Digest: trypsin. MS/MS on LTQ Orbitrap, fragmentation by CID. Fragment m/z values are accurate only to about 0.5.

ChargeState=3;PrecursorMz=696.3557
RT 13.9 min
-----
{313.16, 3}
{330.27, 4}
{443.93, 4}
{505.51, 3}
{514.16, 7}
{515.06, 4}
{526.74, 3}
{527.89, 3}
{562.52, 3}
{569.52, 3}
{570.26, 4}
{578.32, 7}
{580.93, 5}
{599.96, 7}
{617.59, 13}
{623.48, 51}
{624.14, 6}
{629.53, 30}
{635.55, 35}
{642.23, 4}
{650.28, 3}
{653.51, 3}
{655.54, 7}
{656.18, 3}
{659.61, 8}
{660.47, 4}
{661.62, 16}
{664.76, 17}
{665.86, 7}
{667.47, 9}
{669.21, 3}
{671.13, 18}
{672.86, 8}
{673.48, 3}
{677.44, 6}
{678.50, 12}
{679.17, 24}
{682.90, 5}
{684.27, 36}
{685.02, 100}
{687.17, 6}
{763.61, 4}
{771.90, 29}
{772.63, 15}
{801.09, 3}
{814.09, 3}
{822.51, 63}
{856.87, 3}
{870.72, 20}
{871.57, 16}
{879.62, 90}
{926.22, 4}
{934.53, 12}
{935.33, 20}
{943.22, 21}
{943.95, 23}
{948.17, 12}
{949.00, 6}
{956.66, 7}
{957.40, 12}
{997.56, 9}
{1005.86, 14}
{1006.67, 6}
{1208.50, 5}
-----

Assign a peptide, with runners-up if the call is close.
SNQNTC[Carbamidomethyl]INQRPLVSKGDR, probability 99%

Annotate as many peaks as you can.
313.16 -> b3-NH3, 578.32 -> y10++, 623.48 -> y16-H2O+++, 629.53 -> y16+++, 635.55 -> y11++, 667.47 -> y17+++, 687.17 -> b6-H2O, 771.90 -> y13++, 822.51 -> y14++, 870.72 -> y15-H2O++ or b15++, 879.62 -> y15++, 934.53 -> y16-H2O++, 943.95 -> y16++, 948.17 -> b17-H2O++, 957.40 -> b17++

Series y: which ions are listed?
y10, y11, y13, y14, y15, y16 and y17.

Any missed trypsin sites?
The peptide has 1, after K15.

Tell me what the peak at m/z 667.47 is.
The annotation at m/z 667.47 is y17+++, which stands for the last 17 residues (NQNTCINQRPLVSKGDR), charge 3+.